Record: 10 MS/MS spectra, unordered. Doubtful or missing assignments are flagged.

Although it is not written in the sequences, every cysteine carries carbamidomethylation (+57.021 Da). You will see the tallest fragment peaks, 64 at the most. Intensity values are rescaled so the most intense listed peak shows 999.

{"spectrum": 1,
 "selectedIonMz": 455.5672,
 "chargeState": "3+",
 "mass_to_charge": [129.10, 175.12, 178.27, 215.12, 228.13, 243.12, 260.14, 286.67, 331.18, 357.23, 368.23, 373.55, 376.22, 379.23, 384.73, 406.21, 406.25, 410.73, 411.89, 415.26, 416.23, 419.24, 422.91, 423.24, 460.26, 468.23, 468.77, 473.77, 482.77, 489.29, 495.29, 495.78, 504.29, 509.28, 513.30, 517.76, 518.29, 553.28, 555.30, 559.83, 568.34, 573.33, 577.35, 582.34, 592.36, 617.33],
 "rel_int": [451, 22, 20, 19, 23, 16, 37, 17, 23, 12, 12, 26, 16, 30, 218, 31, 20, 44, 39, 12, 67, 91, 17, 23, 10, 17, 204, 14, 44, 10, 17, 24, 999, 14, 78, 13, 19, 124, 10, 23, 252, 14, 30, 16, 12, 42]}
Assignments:
m/z 175.12: y(1)+
m/z 243.12: b(2)-NH3+
m/z 260.14: b(2)+
m/z 286.67: y(5)++
m/z 331.18: b(3)+
m/z 376.22: y(7)-NH3++
m/z 384.73: y(7)++
m/z 411.89: y(11)+++
m/z 416.23: y(4)+
m/z 419.24: y(8)-H3PO4++
m/z 422.91: prec-H3PO4+++
m/z 423.24: prec-H3PO4+++ 13C
m/z 468.23: y(8)++
m/z 468.77: y(9)-H3PO4++
m/z 504.29: y(10)-H3PO4++
m/z 517.76: y(9)++
m/z 518.29: b(10)-H3PO4++
m/z 553.28: y(10)++
m/z 555.30: y(5)-NH3+
m/z 568.34: y(11)-H3PO4++
m/z 617.33: y(11)++
Plausible peptides:
* MKAVS[+79.9663]PVRPSGR - almost certain
Modified residues: phosphorylation on S5
Backbone bonds with an ion: 8 of 11
Observed mass: 1363.680 Da
Order taken from the database: P6-V7, P9-G11

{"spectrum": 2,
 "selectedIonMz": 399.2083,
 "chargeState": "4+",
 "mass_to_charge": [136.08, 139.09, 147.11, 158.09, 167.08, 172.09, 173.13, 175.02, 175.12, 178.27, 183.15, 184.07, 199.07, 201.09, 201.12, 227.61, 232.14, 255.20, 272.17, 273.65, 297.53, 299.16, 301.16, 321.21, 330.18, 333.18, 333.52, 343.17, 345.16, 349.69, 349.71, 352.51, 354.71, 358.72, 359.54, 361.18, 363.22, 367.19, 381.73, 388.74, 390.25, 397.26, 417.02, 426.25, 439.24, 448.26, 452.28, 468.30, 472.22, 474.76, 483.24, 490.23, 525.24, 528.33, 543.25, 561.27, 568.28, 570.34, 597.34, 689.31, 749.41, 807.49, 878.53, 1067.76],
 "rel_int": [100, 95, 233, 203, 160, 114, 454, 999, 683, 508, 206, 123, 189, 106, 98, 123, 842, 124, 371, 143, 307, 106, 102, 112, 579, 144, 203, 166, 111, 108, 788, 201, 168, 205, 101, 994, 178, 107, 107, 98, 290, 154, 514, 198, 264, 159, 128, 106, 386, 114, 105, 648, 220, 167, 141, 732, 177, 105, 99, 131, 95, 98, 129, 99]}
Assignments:
m/z 158.09: y(1)-NH3+
m/z 172.09: y(3)-H2O++
m/z 175.12: y(1)+
m/z 232.14: y(2)+
m/z 343.17: y(3)-H2O+
m/z 361.18: y(3)+
m/z 363.22: b(7)-H3PO4++
m/z 367.19: y(13)++++
m/z 468.30: b(9)-H3PO4++
m/z 472.22: y(4)-H2O+
m/z 490.23: y(4)+
m/z 528.33: b(5)+
m/z 543.25: y(5)-H2O+
m/z 561.27: y(5)+
Plausible peptides:
* KGVSRKS[+79.9663]PLAEEGR - highly likely
* KGVS[+79.9663]RKSPLAEEGR - less likely
Localization is not certain.
Modified residues: phosphorylation on S7
Backbone bonds with an ion: 7 of 13
Observed mass: 1592.804 Da
Order taken from the database: G2-R5, K6-L9

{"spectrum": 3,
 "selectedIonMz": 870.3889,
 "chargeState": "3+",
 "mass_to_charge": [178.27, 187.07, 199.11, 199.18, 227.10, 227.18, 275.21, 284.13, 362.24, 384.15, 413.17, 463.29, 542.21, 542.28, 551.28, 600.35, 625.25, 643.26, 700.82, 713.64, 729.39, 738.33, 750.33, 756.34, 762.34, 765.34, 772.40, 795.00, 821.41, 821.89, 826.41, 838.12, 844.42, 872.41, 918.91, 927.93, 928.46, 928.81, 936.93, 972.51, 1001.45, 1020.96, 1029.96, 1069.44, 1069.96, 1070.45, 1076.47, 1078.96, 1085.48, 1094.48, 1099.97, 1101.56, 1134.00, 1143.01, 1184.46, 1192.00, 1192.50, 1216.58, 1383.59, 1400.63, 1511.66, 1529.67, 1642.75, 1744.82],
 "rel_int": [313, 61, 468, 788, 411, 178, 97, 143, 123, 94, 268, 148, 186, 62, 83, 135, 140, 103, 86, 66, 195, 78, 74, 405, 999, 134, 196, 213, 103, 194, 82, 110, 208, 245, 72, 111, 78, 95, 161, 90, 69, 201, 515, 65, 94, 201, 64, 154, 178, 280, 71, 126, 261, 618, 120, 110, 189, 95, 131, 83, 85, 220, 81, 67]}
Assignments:
m/z 187.07: internal EG
m/z 199.11: internal PE-CO
m/z 199.18: a(2)+
m/z 227.10: internal PE
m/z 227.18: b(2)+
m/z 275.21: y(2)+
m/z 284.13: internal PEG
m/z 362.24: y(3)+
m/z 413.17: internal PEGE
m/z 463.29: y(4)+
m/z 542.21: internal PEGEE
m/z 542.28: y(9)-H2O++
m/z 551.28: y(9)++
m/z 600.35: y(5)+
m/z 643.26: internal PEGEET
m/z 700.82: y(12)-H3PO4++
m/z 729.39: y(6)+
m/z 765.34: y(13)-H3PO4++
m/z 795.00: y(20)+++
m/z 821.89: y(14)-H3PO4++
m/z 826.41: y(7)-H2O+
m/z 844.42: y(7)+
m/z 872.41: y(15)-H3PO4++
m/z 936.93: y(16)-H3PO4++
m/z 972.51: y(8)+
m/z 1001.45: y(17)-H3PO4++
m/z 1029.96: y(18)-H3PO4++
m/z 1078.96: y(18)++
m/z 1094.48: y(19)-H3PO4++
m/z 1101.56: y(9)+
m/z 1143.01: y(20)-H3PO4++
m/z 1192.00: y(20)++
m/z 1192.50: y(20)++ 13C
m/z 1216.58: y(10)+
m/z 1400.63: y(12)-H3PO4+
m/z 1529.67: y(13)-H3PO4+
m/z 1642.75: y(14)-H3PO4+
Plausible peptides:
* LLPEGEETLES[+79.9663]DDEKDEHTSKK - almost certain
Modified residues: phosphorylation on S11
Backbone bonds with an ion: 11 of 21
Observed mass: 2608.145 Da
Order taken from the database: P3-E4, G5-D12

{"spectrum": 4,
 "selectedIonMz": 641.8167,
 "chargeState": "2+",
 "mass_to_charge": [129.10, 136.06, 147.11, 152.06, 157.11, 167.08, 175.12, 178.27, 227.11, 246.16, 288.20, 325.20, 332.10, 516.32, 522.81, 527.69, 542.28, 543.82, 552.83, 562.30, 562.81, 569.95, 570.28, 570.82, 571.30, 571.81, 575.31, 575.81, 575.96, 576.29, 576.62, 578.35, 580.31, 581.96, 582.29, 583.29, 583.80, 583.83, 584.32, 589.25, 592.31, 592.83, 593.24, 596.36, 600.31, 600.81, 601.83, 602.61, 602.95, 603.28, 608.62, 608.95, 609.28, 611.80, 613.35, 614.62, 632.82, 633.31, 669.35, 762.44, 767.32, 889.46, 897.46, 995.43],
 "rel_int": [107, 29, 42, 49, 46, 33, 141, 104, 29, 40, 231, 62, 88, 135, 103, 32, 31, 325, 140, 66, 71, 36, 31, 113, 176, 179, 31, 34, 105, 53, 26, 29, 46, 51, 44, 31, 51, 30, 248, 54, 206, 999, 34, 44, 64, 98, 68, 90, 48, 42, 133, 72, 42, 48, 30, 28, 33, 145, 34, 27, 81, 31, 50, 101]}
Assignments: -
Plausible peptides: no peptide assigned
Observed mass: 1281.619 Da

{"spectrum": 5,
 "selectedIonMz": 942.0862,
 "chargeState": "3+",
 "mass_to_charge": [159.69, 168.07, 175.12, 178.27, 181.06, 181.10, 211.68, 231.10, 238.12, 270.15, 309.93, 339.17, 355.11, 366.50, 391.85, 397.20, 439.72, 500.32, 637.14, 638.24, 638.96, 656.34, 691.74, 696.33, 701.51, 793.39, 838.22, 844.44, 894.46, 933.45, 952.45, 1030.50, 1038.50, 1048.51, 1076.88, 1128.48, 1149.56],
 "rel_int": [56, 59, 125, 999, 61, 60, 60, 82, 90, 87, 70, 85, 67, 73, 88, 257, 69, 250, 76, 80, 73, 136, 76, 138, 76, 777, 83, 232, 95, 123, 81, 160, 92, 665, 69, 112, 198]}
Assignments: -
Plausible peptides: no confident match
Observed mass: 2823.237 Da

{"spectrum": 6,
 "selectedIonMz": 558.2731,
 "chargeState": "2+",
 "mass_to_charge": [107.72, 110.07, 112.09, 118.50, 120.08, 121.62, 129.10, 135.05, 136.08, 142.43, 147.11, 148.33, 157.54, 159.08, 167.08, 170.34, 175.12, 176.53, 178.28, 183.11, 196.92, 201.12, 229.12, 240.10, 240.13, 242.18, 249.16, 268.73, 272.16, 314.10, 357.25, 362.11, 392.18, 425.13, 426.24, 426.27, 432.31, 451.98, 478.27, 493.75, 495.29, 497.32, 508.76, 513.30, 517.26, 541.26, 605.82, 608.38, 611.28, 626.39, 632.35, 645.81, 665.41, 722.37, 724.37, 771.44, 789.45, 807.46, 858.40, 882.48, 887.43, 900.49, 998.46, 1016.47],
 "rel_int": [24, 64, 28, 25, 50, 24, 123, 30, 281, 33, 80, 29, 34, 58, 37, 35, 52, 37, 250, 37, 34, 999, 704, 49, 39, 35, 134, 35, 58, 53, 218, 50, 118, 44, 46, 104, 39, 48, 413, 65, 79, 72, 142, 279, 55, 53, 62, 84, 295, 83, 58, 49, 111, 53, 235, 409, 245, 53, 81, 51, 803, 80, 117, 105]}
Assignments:
m/z 129.10: y(1)-H2O+
m/z 136.08: imm(Y)
m/z 147.11: y(1)+
m/z 201.12: a(2)+
m/z 229.12: b(2)+
m/z 242.18: y(2)-H2O+
m/z 357.25: y(3)+
m/z 392.18: b(3)+
m/z 426.27: y(4)-H3PO4+
m/z 513.30: y(5)-H3PO4+
m/z 611.28: y(5)+
m/z 626.39: y(6)-H3PO4+
m/z 724.37: y(6)+
m/z 789.45: y(7)-H3PO4+
m/z 887.43: y(7)+
m/z 998.46: y(8)-H2O+
m/z 1016.47: y(8)+
Plausible peptides:
* VEYISS[+79.9663]PLK - highly likely
* VEYIS[+79.9663]SPLK - less likely
Localization is not certain.
Modified residues: phosphorylation on S6
Backbone bonds with an ion: 6 of 8
Observed mass: 1114.532 Da
Order taken from the database: S5-S6, P7-L8

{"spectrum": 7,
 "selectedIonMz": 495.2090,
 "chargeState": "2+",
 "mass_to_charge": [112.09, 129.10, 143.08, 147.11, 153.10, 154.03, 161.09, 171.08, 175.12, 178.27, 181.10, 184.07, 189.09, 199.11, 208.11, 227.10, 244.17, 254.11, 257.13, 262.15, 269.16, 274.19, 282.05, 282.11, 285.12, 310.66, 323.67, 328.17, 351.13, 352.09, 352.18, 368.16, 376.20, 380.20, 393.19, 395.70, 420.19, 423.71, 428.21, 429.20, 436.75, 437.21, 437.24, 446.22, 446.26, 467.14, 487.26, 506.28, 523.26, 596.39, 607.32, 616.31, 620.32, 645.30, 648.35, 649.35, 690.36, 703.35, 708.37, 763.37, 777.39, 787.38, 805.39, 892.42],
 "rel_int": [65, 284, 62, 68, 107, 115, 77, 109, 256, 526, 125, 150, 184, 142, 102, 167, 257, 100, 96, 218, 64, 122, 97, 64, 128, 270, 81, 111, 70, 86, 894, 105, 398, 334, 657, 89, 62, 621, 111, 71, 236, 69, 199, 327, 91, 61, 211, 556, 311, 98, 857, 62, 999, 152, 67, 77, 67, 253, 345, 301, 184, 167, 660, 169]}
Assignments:
m/z 112.09: imm(R-NH3)
m/z 175.12: y(1)+
m/z 184.07: b(2)-H3PO4+
m/z 262.15: y(2)+
m/z 282.05: b(2)+
m/z 285.12: b(3)-H3PO4+
m/z 393.19: y(3)+
m/z 446.22: prec-H3PO4++
m/z 506.28: y(4)+
m/z 607.32: y(5)+
m/z 690.36: y(6)-H2O+
m/z 708.37: y(6)+
m/z 777.39: y(7)-H3PO4+
Plausible peptides:
* NS[+79.9663]TTIMSR - almost certain
Modified residues: phosphorylation on S2
Backbone bonds with an ion: 6 of 7
Observed mass: 988.403 Da
Order taken from the database: N1-S2

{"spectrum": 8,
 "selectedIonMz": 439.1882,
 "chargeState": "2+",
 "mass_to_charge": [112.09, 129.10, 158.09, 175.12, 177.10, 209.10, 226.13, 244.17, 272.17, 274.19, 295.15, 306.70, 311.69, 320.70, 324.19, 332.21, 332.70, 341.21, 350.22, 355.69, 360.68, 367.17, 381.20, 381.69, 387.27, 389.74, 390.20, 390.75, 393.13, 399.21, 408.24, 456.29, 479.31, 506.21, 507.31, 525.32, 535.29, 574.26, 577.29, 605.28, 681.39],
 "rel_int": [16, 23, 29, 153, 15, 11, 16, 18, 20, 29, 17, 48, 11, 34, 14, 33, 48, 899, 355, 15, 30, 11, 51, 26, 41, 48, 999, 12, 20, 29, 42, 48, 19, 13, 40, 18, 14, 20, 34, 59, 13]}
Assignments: -
Plausible peptides: unknown
Observed mass: 876.362 Da

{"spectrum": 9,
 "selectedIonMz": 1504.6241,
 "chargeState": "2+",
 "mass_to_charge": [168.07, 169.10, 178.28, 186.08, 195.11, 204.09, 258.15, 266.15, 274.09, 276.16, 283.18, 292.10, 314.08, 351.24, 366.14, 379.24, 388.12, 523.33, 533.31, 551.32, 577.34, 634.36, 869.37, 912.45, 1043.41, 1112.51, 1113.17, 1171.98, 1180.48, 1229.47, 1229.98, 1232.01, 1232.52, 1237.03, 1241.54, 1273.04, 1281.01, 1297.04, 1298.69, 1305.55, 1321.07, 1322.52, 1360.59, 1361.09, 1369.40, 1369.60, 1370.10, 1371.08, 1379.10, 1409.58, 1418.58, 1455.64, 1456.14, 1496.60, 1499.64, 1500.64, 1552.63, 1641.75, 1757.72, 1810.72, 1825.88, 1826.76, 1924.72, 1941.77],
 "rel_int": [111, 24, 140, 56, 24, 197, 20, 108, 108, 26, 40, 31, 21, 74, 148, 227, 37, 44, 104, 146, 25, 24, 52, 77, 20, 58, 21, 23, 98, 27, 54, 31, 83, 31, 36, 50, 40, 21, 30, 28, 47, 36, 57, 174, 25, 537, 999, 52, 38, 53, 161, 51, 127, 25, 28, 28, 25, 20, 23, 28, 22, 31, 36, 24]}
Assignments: -
Plausible peptides: unidentified
Observed mass: 3007.234 Da

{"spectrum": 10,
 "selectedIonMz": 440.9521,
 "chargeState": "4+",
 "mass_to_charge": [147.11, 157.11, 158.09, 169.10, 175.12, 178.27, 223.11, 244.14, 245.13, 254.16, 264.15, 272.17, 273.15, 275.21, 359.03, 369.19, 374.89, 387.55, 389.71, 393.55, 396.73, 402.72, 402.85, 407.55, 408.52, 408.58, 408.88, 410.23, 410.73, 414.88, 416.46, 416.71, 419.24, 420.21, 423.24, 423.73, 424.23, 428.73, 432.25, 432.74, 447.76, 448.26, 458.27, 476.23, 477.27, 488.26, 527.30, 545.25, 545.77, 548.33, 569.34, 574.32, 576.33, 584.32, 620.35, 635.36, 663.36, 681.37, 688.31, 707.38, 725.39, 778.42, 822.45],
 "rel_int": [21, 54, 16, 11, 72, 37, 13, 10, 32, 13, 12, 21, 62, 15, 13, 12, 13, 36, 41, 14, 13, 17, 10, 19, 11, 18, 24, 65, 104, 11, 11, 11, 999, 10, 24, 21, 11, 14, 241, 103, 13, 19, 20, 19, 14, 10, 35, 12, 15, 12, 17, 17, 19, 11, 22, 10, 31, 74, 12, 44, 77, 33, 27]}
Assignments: -
Plausible peptides: no confident match
Observed mass: 1759.779 Da

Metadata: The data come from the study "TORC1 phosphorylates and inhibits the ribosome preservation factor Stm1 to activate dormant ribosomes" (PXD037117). Species in the dataset: Saccharomyces cerevisiae and Homo sapiens. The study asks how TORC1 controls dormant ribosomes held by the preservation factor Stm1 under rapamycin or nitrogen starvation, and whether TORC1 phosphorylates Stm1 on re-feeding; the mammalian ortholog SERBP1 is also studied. Instrument | Orbitrap Fusion Lumos.